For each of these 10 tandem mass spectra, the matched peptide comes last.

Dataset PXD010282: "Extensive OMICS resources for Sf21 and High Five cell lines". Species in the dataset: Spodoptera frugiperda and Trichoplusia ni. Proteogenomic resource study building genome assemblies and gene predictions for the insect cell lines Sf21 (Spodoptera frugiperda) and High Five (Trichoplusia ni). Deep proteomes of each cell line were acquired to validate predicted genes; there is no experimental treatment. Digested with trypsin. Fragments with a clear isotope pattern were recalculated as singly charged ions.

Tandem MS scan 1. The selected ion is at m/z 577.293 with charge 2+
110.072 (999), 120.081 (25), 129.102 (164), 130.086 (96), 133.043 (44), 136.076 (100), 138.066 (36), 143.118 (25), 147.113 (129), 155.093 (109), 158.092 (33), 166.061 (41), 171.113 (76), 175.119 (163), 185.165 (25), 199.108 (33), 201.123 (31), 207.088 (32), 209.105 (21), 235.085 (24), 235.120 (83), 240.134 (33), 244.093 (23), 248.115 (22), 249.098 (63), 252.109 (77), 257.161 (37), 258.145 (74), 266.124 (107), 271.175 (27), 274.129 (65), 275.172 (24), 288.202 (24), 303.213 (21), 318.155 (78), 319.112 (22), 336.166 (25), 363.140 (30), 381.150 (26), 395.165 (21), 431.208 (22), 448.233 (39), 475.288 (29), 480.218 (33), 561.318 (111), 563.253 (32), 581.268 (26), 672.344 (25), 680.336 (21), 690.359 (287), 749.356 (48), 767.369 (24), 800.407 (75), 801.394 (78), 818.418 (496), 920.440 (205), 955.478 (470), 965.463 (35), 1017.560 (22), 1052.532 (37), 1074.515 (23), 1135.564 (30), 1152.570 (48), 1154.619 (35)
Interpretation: TPHQELC[Carbamidomethyl]LR, confident, 99%
Formula: C48H80N16O15S
Monoisotopic mass: 1152.5710 Da
Explained intensity: 63%
Interpreted peaks: immonium H 110.07, immonium C(cam) 133.04, y1-NH3+ 158.09, a2+ 171.11, y1+ 175.12, b2+ 199.11, int(PH) 235.12, int(HQ) 266.12, y2-NH3+ 271.18, y2+ 288.20, b3-H2O+ 318.16, b3+ 336.17, int(HQE) 395.17, y3-NH3+ 431.21, y3+ 448.23, y4+ 561.32, y5-H2O+ 672.34, y5+ 690.36, y6-H2O+ 800.41, y6-NH3+ 801.39, y6+ 818.42, y7+ 955.48, y8+ 1052.53

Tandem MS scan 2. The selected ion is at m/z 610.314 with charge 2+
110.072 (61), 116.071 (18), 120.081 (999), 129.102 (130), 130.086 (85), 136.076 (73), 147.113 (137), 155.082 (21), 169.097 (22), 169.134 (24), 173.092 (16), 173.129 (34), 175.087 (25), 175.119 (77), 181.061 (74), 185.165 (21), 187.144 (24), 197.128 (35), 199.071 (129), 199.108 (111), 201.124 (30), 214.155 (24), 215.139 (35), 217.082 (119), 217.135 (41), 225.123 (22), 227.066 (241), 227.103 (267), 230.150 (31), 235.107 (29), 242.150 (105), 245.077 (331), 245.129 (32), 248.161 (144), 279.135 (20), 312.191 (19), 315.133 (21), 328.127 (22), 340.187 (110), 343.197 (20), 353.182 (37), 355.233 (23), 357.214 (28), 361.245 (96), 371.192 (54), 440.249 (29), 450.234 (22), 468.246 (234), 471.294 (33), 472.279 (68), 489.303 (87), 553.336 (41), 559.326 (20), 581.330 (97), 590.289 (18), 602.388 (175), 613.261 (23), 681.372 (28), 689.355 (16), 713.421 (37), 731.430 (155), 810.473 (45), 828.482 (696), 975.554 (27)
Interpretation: EDFPEIQITK, confident, 99%
Formula: C55H86N12O19
Monoisotopic mass: 1218.6132 Da
Explained intensity: 84%
Interpreted peaks: immonium F 120.08, y1-H2O+ 129.10, y1-NH3+ 130.09, y1+ 147.11, int(IT-CO) 187.14, int(IT-H2O) 197.13, int(PE-CO) 199.11, int(IQ-CO) 214.16, int(IT) 215.14, a2+ 217.08, int(FP-CO) 217.14, b2-H2O+ 227.07, int(PE) 227.10, y2-H2O+ 230.15, int(IQ) 242.15, b2+ 245.08, int(FP) 245.13, y2+ 248.16, int(PEI) 340.19, int(QIT) 343.20, int(EIQ-H2O) 353.18, int(IQI) 355.23, y6-H2O++ 357.21, y3+ 361.25, int(EIQ) 371.19, int(PEIQ) 468.25, y4-H2O+ 471.29, y4-NH3+ 472.28, y4+ 489.30, int(PEIQI) 581.33, y5+ 602.39, y6-H2O+ 713.42, y6+ 731.43, y7-H2O+ 810.47, y7+ 828.48, y8+ 975.55

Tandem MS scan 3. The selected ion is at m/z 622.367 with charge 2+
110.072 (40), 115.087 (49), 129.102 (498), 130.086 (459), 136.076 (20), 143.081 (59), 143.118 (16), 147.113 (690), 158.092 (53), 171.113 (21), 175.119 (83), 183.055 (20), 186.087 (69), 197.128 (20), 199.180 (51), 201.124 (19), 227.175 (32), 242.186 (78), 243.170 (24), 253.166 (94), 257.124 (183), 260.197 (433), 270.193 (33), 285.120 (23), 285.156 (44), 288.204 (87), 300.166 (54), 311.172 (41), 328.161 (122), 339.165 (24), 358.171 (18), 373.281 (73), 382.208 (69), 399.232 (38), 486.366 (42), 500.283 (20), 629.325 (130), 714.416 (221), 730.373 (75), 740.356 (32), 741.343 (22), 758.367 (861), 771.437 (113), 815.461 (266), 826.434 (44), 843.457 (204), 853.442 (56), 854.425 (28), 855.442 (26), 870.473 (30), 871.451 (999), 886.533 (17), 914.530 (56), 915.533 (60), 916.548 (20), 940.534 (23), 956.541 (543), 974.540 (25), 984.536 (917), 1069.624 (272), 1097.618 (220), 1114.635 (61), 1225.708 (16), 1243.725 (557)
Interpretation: LRETEELLLK, confident, 99%
Formula: C55H98N14O18
Monoisotopic mass: 1242.7184 Da
Explained intensity: 79%
Interpreted peaks: y1-H2O+ 129.10, y1-NH3+ 130.09, y1+ 147.11, int(LL-CO) 199.18, int(LL) 227.18, y2-H2O+ 242.19, y2-NH3+ 243.17, b2-NH3+ 253.17, y2+ 260.20, b2+ 270.19, y3+ 373.28, b3-NH3+ 382.21, b3+ 399.23, y4+ 486.37, b4+ 500.28, b5+ 629.33, a6+ 730.37, b6-H2O+ 740.36, b6-NH3+ 741.34, b6+ 758.37, a7+ 843.46, b7-H2O+ 853.44, b7-NH3+ 854.43, b7+ 871.45, a8+ 956.54, y8+ 974.54, b8+ 984.54, a9+ 1069.62, b9+ 1097.62, prec+ 1243.73

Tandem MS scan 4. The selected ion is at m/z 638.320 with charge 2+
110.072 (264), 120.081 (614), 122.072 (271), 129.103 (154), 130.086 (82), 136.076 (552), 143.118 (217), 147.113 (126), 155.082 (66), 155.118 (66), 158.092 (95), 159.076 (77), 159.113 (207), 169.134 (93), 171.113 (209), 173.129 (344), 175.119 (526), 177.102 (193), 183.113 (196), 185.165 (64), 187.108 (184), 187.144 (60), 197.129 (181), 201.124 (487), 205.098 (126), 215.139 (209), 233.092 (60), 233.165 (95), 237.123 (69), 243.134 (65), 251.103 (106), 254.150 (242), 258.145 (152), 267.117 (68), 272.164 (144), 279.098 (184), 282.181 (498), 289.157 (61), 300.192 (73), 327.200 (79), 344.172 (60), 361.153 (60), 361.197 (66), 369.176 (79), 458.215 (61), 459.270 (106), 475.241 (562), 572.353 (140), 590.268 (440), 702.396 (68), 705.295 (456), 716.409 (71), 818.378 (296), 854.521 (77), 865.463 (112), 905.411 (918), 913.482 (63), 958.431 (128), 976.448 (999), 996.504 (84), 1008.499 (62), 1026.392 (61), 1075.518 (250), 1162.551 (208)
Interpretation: LSVASLDDNWR, confident, 99%
Formula: C55H86N16O19
Monoisotopic mass: 1274.6255 Da
Explained intensity: 59%
Interpreted peaks: int(VA-CO) 143.12, y1-NH3+ 158.09, int(AS) 159.08, int(SV-CO) 159.11, int(VA) 171.11, a2+ 173.13, y1+ 175.12, b2-H2O+ 183.11, int(SV) 187.11, b2+ 201.12, int(SVA) 258.15, b3-H2O+ 282.18, b3+ 300.19, y2-NH3+ 344.17, y2+ 361.20, y3-NH3+ 458.22, y3+ 475.24, y4+ 590.27, y5+ 705.30, y6+ 818.38, y7+ 905.41, y8-H2O+ 958.43, y8+ 976.45, y9+ 1075.52, y10+ 1162.55

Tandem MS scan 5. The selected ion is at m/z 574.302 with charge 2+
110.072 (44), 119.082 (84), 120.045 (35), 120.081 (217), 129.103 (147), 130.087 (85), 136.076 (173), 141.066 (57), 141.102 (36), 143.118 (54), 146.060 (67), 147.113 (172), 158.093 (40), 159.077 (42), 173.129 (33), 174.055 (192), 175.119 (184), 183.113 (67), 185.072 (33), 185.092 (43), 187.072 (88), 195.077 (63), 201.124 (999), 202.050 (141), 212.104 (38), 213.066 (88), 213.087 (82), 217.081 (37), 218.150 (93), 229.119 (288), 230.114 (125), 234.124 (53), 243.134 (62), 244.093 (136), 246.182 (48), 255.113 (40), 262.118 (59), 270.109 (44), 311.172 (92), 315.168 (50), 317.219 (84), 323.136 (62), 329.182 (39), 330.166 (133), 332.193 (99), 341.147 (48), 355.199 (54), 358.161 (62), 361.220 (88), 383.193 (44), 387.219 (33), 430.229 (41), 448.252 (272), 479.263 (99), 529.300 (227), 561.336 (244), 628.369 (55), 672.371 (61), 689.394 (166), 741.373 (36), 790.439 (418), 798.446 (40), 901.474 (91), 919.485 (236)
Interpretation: DLETQLSSVR, confident, 99%
Formula: C47H82N14O19
Monoisotopic mass: 1146.5881 Da
Explained intensity: 51%
Interpreted peaks: y1-NH3+ 158.09, y1+ 175.12, a2+ 201.12, int(TQ-H2O) 212.10, b2+ 229.12, int(TQ) 230.11, int(LE) 243.13, int(QLS-H2O) 311.17, int(QLS) 329.18, a3+ 330.17, b3+ 358.16, y3+ 361.22, int(TQLS) 430.23, y4+ 448.25, y5+ 561.34, y6-NH3+ 672.37, y6+ 689.39, y7+ 790.44, y8-H2O+ 901.47, y8+ 919.49

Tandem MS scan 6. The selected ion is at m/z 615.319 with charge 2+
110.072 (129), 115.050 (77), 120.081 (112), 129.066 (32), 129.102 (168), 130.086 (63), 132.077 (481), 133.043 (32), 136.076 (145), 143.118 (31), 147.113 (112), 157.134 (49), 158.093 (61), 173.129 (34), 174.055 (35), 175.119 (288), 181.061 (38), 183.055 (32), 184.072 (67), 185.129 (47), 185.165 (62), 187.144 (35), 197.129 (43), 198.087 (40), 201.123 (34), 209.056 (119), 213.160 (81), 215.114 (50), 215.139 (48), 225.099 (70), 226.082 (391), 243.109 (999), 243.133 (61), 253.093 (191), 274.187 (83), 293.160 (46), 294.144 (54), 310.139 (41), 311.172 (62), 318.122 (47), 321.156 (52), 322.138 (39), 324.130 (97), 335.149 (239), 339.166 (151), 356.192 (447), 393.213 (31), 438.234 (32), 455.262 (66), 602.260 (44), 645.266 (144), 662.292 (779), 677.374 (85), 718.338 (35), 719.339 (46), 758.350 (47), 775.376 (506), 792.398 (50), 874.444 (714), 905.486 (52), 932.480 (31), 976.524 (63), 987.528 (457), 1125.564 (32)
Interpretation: NQIVLPTEC[Carbamidomethyl]R, confident, 99%
Formula: C51H88N16O17S
Monoisotopic mass: 1228.6234 Da
Explained intensity: 64%
Interpreted peaks: immonium C(cam) 133.04, y1-NH3+ 158.09, y1+ 175.12, int(IV-CO) 185.17, int(IV) 213.16, a2+ 215.11, b2-H2O+ 225.10, b2-NH3+ 226.08, b2+ 243.11, y2-NH3+ 318.12, y2+ 335.15, b3-NH3+ 339.17, b3+ 356.19, b4-NH3+ 438.23, b4+ 455.26, y5-NH3+ 645.27, y5+ 662.29, y6-NH3+ 758.35, y6+ 775.38, y7+ 874.44, y8+ 987.53

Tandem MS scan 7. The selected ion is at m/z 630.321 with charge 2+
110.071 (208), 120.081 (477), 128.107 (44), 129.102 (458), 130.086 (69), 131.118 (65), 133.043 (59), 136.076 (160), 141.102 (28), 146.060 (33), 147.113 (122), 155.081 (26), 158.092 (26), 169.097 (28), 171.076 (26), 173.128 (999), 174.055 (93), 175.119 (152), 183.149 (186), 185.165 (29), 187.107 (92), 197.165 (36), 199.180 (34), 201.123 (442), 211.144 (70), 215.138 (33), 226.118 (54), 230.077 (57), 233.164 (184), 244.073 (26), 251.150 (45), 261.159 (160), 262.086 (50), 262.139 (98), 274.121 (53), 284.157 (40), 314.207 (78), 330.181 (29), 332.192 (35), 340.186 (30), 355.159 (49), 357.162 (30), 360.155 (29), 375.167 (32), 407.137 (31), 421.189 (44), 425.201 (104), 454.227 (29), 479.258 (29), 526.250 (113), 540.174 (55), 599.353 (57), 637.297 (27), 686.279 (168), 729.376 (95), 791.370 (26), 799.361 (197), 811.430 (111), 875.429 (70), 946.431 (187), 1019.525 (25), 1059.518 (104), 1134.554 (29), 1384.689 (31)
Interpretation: SIIFLC[Carbamidomethyl]TYDK, confident, 99%
Formula: C58H90N12O17S
Monoisotopic mass: 1258.6268 Da
Explained intensity: 67%
Interpreted peaks: immonium F 120.08, y1-H2O+ 129.10, y1-NH3+ 130.09, immonium C(cam) 133.04, immonium Y 136.08, y1+ 147.11, a2+ 173.13, b2+ 201.12, int(IF-CO) 233.16, int(C[Carbamidomethyl]T-H2O) 244.07, int(IF) 261.16, int(C[Carbamidomethyl]T) 262.09, y2+ 262.14, int(LC[Carbamidomethyl]) 274.12, b3+ 314.21, int(LC[Carbamidomethyl]T) 375.17, int(FLC[Carbamidomethyl]) 421.19, y3+ 425.20, y4+ 526.25, int(C[Carbamidomethyl]TYD) 540.17, y5+ 686.28, y6+ 799.36, y7+ 946.43, y8+ 1059.52

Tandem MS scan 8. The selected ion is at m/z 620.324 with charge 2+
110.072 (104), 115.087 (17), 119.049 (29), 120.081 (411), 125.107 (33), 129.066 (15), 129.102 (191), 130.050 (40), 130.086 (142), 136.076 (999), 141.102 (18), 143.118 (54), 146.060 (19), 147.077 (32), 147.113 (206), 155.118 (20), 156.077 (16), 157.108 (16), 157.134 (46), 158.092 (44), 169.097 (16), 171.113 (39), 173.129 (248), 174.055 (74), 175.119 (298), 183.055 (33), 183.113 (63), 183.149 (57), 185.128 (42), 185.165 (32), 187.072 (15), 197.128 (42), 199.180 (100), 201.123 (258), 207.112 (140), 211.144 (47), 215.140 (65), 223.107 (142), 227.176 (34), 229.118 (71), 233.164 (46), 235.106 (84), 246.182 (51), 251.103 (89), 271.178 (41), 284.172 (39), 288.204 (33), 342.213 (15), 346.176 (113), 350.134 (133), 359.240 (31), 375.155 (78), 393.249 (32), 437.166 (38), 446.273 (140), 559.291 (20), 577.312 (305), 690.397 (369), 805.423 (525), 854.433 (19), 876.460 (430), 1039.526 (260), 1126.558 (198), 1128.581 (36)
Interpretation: LSYADIMSALR, confident, 99%
Formula: C54H90N14O17S
Monoisotopic mass: 1238.6329 Da
Explained intensity: 70%
Interpreted peaks: immonium Y 136.08, y1-H2O+ 157.11, int(AL-CO) 157.13, y1-NH3+ 158.09, a2+ 173.13, y1+ 175.12, b2-H2O+ 183.11, int(AL) 185.13, int(AD) 187.07, b2+ 201.12, int(YA-CO) 207.11, int(SY-CO) 223.11, int(DI) 229.12, int(YA) 235.11, int(SY) 251.10, y2-NH3+ 271.18, y2+ 288.20, y3-NH3+ 342.21, b3-H2O+ 346.18, int(YAD) 350.13, y3+ 359.24, int(SYAD) 437.17, y4+ 446.27, y5+ 577.31, y6+ 690.40, y7+ 805.42, y8+ 876.46, y9+ 1039.53, y10+ 1126.56

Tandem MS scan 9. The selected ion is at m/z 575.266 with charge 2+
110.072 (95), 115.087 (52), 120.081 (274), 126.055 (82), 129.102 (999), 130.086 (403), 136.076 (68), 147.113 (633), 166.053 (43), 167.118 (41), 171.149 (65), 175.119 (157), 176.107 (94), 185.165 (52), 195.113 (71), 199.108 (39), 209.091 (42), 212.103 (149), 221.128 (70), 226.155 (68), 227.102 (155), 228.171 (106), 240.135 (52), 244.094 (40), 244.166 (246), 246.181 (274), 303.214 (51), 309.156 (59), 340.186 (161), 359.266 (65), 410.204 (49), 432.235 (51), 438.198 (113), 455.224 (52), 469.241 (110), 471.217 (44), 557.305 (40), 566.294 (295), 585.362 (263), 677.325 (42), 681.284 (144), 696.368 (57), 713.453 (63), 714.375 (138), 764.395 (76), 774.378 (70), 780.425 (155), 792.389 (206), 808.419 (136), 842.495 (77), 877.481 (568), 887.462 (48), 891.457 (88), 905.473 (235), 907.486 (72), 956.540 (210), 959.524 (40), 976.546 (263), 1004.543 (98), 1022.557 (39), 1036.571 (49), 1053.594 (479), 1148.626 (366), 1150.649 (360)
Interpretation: FTEEMHEVK, probable, 85%
Formula: C50H76N12O17S
Monoisotopic mass: 1148.5172 Da
Explained intensity: 29%
Interpreted peaks: immonium H 110.07, immonium F 120.08, y1-H2O+ 129.10, y1-NH3+ 130.09, y1+ 147.11, a2+ 221.13, y2-H2O+ 228.17, y2+ 246.18

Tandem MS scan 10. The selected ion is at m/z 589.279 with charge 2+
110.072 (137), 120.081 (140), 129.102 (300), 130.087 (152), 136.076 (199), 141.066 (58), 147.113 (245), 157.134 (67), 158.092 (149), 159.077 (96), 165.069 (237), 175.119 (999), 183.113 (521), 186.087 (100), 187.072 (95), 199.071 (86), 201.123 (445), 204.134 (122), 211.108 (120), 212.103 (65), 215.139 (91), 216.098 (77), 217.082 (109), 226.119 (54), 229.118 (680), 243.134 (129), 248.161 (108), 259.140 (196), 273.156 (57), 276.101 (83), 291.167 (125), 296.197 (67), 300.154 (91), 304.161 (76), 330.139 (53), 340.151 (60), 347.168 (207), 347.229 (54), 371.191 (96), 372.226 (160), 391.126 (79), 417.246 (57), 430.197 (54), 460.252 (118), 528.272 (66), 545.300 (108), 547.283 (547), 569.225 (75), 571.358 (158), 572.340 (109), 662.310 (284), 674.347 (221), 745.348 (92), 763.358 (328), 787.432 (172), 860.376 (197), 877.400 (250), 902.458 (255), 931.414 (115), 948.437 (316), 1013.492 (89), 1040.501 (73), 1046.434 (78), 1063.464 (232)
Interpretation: M[Oxidation]QDIEQIER, confident, 99%
Formula: C47H80N14O19S
Monoisotopic mass: 1176.5445 Da
Explained intensity: 23%
Interpreted peaks: y1-NH3+ 158.09, y1+ 175.12, b2-CH4SO+ 212.10, y4++ 273.16, b2+ 276.10, y2+ 304.16, int(IEQ) 371.19, b3+ 391.13, y3+ 417.25, y4+ 545.30, y5+ 674.35, y6+ 787.43, y7+ 902.46, y8-NH3+ 1013.49
Probable second peptide in the scan: LDANTDSLGDR [z=2] - b2+ 229.12, b3+ 300.15, y3+ 347.17, y4+ 460.25, y5+ 547.28, y6+ 662.31, y7+ 763.36, y8+ 877.40, y9+ 948.44, y10+ 1063.46